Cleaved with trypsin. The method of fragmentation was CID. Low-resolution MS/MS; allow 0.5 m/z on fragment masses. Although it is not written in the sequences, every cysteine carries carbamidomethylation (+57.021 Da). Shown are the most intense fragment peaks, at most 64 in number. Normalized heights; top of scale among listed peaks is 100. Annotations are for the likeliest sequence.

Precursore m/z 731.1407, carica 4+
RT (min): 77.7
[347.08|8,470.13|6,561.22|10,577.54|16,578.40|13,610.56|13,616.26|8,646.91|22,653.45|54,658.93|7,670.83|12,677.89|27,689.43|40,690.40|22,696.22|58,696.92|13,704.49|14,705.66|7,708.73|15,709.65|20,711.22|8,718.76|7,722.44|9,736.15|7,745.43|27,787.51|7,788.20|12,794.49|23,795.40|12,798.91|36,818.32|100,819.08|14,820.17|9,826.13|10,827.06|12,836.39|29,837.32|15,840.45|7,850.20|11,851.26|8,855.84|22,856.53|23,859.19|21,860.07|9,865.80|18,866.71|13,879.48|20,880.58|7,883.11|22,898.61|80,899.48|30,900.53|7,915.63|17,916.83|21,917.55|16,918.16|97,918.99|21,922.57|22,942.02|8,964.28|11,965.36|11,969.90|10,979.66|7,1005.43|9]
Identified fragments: b_18^3+ 696.22; b_17^3+ 653.45; y_6 689.43; y_7 836.39; y_6 isotope 690.40; b_16^2+ 915.63; y_7 isotope 837.32; y_5 561.22; y_3 347.08; b_17^2+ 979.66
Candidate: VHTAFERELHLLGVQVQQFQDVATR (99%)
Molecular formula: C130H205N39O38
Calculated monoisotopic mass: 2920.5308 Da
Mass error: +1.0 ppm
Explained intensity: 20%
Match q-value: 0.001
Precursor neutral mass: 2920.534 Da
Residues whose order the peaks leave open: V1-V16, D21-V22, A23-R25